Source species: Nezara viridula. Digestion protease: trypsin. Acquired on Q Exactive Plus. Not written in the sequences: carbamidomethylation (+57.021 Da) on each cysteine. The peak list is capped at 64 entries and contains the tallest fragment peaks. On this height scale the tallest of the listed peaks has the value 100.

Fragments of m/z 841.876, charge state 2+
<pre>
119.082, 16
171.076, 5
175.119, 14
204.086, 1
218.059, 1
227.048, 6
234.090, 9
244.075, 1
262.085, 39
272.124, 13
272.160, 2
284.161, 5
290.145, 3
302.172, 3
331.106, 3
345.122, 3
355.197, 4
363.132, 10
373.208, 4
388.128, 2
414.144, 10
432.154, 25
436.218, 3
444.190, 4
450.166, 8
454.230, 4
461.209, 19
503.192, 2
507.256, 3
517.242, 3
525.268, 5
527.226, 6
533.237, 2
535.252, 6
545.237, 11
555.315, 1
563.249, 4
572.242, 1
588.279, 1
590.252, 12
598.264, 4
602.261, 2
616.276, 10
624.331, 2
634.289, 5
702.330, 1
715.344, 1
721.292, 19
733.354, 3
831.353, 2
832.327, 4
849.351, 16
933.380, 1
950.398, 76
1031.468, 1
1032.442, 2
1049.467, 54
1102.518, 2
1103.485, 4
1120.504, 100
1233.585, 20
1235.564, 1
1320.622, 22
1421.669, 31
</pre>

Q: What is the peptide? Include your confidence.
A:
  TCTSIAVTQMEGNDR	99%

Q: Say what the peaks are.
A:
ion	m/z
y1	175.12
y2	290.15
y4	461.21
y5	590.25
y6	721.29
y7	849.35
y8	950.40
y9	1049.47
y10	1120.50
y11	1233.59
y12	1320.62
y13	1421.67
b2	262.09
b3	363.13
b4	450.17
b5	563.25
b6	634.29
b7	733.35
y5-H2O	572.24
y7-NH3	832.33
y8-NH3	933.38
y9-NH3	1032.44
y10-NH3	1103.49
y13-H2O++	702.33
b2-H2O	244.08
b3-H2O	345.12
b4-H2O	432.15
b5-H2O	545.24
b6-H2O	616.28
b7-H2O	715.34
a2	234.09
a5	535.25
internal SIA	272.16
internal TSI-H2O	284.16
internal TSI	302.17
internal TSIA	373.21

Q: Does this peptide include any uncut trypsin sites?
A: No missed sites.

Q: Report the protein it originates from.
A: 60S ribosomal protein L7a (NEZAVI_LOCUS724, A0A9P0H139), residues 200 to 214.